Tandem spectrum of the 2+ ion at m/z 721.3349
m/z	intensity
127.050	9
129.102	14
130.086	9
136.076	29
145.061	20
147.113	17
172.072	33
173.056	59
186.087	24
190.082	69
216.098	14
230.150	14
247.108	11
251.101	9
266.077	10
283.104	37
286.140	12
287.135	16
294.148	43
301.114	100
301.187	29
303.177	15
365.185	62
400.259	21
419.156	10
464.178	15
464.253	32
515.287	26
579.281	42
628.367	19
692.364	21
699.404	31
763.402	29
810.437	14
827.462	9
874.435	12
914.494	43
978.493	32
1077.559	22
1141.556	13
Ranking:
1. DGQYSQAIDVAM[Oxidation]K	confident, 99%
PTMs: oxidation on M12 | Chemical formula: C60H96N16O23S | Calculated mass: 1440.6555 Da | Mass error: -0.2 ppm | Bonds covered: 10 of 12 | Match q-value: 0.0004 | Observed mass: 1440.655 Da | Order not fixed by the main ion series: D1-G2, S5-Q6
Explained peaks: 129.102: y1-H2O; 130.086: y1-NH3; 136.076: Y immonium; 145.061: a2; 147.113: y1; 173.056: b2; 186.087: internal GQ; 216.098: internal SQ; 230.150: y2-CH4SO; 251.101: internal YS; 283.104: b3-H2O; 286.140: internal DVA; 287.135: internal SQA; 294.148: y2; 301.114: b3; 301.187: y3-CH4SO; 365.185: y3; 400.259: y4-CH4SO; 464.178: b4; 464.253: y4; 579.281: y5; 628.367: y6-CH4SO; 692.364: y6; 699.404: y7-CH4SO; 763.402: y7; 827.462: y8-CH4SO; 874.435: y8-NH3; 914.494: y9-CH4SO; 978.493: y9; 1077.559: y10-CH4SO; 1141.556: y10

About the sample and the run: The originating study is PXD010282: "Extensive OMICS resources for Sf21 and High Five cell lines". Species listed for the study: Spodoptera frugiperda and Trichoplusia ni. The sample: strain: Sf21; material: cells; extract: tryptic peptides, high pH reversed-phase prefractionated; method: MaxQuant Andromeda peak list, HCD FTMS. enzyme=trypsin. Processing: isotope clusters collapsed and converted to charge 1; other peaks left as measured.